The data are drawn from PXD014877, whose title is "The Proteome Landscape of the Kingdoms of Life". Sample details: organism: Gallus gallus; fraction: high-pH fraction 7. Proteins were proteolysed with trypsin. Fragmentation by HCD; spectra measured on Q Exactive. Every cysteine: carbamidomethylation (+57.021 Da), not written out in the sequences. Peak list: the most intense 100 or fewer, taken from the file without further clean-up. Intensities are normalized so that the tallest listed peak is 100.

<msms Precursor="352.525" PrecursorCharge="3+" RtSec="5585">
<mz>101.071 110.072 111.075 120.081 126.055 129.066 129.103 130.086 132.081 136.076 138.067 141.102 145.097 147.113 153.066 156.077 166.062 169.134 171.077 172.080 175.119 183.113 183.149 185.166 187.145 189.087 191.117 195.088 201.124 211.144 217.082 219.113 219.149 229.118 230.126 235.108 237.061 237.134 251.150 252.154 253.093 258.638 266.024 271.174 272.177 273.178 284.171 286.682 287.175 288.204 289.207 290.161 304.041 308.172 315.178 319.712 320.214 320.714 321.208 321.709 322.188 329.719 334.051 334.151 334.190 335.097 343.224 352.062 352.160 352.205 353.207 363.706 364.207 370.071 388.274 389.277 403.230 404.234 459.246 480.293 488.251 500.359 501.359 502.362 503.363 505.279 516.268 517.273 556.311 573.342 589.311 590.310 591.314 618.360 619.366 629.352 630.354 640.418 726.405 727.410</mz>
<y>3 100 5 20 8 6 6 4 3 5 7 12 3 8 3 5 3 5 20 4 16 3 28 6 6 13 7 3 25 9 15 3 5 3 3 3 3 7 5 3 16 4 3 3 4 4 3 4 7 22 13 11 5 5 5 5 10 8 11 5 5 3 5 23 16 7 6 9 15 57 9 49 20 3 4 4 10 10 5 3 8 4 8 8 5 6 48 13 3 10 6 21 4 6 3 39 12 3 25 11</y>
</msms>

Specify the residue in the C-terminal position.
That is arginine (R).

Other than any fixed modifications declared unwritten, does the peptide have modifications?
Modifications to report: none.

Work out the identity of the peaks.
- 110.072: H immonium
- 111.075: H immonium iso1
- 120.081: F immonium
- 175.119: y1+
- 189.087: a2+
- 217.082: b2+
- 230.126: y3++
- 258.638: y4++
- 308.172: int LGH
- 315.178: y5++
- 322.188: y2+
- 363.706: y6++
- 364.207: y6++ iso1
- 459.246: y3+
- 516.268: y4+
- 517.273: y4+ iso1
- 629.352: y5+
- 630.354: y5+ iso1
- 726.405: y6+
- 727.410: y6+ iso1

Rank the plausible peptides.
  TDLPLGHFR: 0.99